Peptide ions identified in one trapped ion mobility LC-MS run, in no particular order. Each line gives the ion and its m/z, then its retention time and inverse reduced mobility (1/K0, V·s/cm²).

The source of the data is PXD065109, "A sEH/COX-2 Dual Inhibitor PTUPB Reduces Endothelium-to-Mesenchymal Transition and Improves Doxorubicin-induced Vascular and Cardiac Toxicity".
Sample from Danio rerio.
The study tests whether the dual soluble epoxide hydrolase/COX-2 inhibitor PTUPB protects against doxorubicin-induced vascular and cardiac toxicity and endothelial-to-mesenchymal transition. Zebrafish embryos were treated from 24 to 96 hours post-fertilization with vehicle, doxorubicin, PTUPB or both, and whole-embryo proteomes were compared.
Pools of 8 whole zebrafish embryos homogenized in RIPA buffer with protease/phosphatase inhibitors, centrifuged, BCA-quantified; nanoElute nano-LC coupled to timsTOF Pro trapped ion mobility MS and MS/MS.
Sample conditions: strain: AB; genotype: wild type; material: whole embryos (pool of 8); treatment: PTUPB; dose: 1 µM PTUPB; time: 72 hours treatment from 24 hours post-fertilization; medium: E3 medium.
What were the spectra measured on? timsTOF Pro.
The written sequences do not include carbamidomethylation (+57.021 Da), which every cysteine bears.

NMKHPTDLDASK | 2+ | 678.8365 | 19.9 min | 0.932
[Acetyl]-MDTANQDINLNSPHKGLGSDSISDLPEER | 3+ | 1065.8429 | 64.2 min | 1.046
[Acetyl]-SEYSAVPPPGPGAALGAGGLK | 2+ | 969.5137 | 47.4 min | 1.137
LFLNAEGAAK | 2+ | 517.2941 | 33.9 min | 0.822
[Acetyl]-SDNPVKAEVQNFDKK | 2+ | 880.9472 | 61.8 min | 1.079
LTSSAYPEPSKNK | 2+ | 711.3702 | 21.3 min | 0.988
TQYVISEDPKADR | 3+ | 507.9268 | 26.2 min | 0.821
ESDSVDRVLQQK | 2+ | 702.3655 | 26.8 min | 0.973
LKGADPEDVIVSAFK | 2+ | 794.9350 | 68.0 min | 1.007
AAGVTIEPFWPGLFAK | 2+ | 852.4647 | 68.1 min | 1.047
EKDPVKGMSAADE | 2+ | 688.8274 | 22.5 min | 0.913
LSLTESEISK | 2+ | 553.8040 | 51.4 min | 0.842
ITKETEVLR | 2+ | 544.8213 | 22.7 min | 0.869
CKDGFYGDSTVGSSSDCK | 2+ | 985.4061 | 24.6 min | 1.089
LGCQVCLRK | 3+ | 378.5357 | 24.2 min | 0.681
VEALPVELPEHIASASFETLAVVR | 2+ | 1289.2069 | 68.3 min | 1.336
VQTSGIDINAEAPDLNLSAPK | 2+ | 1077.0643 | 57.3 min | 1.179
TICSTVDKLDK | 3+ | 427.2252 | 27.4 min | 0.673
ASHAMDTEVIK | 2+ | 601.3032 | 24.3 min | 0.868
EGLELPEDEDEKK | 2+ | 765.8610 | 59.7 min | 0.991
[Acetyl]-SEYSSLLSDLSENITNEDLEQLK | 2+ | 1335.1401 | 66.3 min | 1.350
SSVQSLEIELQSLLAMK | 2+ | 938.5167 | 68.2 min | 1.108
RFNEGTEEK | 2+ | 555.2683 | 16.4 min | 0.862
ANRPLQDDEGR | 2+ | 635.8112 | 18.1 min | 0.886
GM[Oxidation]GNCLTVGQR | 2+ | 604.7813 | 23.2 min | 0.869
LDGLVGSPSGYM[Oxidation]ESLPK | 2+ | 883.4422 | 56.3 min | 1.058
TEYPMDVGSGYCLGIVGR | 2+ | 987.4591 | 62.4 min | 1.125
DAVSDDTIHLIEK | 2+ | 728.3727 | 62.3 min | 0.984
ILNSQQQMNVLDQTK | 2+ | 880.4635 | 53.0 min | 1.056
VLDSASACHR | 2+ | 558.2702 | 18.4 min | 0.872
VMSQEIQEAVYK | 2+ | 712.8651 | 52.8 min | 0.958
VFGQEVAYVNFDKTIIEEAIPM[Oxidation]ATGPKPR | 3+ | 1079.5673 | 68.3 min | 1.233
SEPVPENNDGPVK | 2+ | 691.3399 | 23.6 min | 0.898
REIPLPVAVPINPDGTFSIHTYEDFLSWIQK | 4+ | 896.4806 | 68.8 min | 1.051
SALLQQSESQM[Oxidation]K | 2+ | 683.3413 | 23.8 min | 0.939
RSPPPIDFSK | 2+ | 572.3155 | 28.3 min | 0.843
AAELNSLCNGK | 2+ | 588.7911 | 25.4 min | 0.863
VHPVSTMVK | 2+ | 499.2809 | 22.7 min | 0.834
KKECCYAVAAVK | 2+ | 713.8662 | 22.3 min | 0.987
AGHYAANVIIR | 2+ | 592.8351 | 28.5 min | 0.893
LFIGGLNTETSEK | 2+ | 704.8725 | 60.9 min | 0.962
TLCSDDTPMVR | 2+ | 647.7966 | 28.4 min | 0.888
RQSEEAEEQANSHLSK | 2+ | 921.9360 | 19.2 min | 1.065
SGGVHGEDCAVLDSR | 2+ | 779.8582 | 24.5 min | 0.981
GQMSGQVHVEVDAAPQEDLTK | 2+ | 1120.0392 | 59.3 min | 1.184
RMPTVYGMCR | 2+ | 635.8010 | 29.9 min | 0.896
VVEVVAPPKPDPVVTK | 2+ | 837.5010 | 64.5 min | 1.093
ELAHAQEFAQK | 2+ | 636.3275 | 23.4 min | 0.924
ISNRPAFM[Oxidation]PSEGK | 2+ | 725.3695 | 24.4 min | 0.960
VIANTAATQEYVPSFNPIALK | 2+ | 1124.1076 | 66.9 min | 1.216
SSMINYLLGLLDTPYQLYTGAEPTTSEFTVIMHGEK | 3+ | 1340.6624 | 69.1 min | 1.144
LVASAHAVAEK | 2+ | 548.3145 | 21.1 min | 0.899
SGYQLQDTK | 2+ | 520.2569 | 22.4 min | 0.802
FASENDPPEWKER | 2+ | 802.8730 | 60.6 min | 1.002
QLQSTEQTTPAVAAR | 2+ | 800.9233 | 25.4 min | 0.996
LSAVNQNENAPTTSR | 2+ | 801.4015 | 22.6 min | 0.980
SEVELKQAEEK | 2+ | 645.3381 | 21.5 min | 0.924
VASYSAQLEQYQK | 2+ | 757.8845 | 45.1 min | 0.979
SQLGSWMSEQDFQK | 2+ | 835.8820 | 58.2 min | 1.027
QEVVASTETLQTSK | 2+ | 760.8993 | 40.6 min | 0.981